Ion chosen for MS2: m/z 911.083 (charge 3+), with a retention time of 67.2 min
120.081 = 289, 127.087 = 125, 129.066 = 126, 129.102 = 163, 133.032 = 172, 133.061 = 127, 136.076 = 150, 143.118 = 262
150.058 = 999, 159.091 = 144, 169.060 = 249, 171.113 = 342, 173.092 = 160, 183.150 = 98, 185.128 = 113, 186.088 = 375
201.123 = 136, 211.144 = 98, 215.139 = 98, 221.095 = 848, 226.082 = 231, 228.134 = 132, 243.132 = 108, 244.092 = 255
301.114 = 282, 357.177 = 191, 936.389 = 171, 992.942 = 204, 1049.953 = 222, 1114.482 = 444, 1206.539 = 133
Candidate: GQDMETEAHQNKLEEMINELAVAM
Reliability: 90%
Other possibilities: none close
Formula: C112H183N31O42S3
Monoisotopic mass: 2730.2299 Da
Intensity explained: 73%
Bond coverage: 9 of 23
Protein match: Transmembrane emp24 domain-containing protein 2 (Tmed2, Q9R0Q3)
Protein positions: 118-141
Precursor neutral mass: 2730.227 Da
Specificity: one end was not made by the enzyme
Order not shown by the fragments: G1-Q2, M4-M16, L20-A21
Peak annotations: 150.06: y1; 221.10: y2; 1114.48: b19^2; 186.09: b2; 171.11: internal-AV; 301.11: b3; 143.12: internal-AV-28; 244.09: internal-QD; 169.06: b2-17; 1049.95: b18^2; 992.94: b17^2; 357.18: internal-INE; 936.39: b16^2; 1206.54: b21^2; 228.13: internal-IN; 185.13: internal-LA; 243.13: internal-LE; 215.14: internal-LE-28

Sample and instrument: Species sampled: Mus musculus. Recorded for this sample: material: kidney mitochondrial membranes; genotype: Ndufs4 knockout (-/-); health: Leigh syndrome model; time: age 4-5 weeks. The enzyme used for digestion was trypsin. These are HCD spectra acquired on Q Exactive HF.